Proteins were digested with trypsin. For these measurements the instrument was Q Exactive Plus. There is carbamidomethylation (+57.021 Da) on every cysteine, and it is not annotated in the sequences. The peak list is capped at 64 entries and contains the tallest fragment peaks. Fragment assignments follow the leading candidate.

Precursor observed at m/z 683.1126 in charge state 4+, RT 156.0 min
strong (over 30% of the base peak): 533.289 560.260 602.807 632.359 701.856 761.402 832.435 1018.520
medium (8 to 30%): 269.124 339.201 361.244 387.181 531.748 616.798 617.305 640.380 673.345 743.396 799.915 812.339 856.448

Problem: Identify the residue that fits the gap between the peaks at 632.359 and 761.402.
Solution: The interval measures 129.043 and matches glutamate (E), residue mass 129.043.

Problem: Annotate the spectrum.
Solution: 361.244 -> y3+ | 533.289 -> y5+ | 632.359 -> y6+ | 761.402 -> y7+ | 832.435 -> y8+ | 1018.520 -> y9+ | 812.339 -> b7+ | 531.748 -> b9++ | 560.260 -> b10++ | 616.798 -> b11++ | 673.345 -> b12++ | 701.856 -> b13++ | 799.915 -> b15++ | 856.448 -> b16++ | 743.396 -> y7-H2O+ | 269.124 -> b5-NH3++ | 617.305 -> b11++ M+1

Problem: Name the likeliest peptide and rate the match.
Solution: QRGPDEEHLGILGPVIWAEVGDTIK
Posterior probability: 0.99

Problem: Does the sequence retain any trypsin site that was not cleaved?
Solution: 1 altogether: after R2.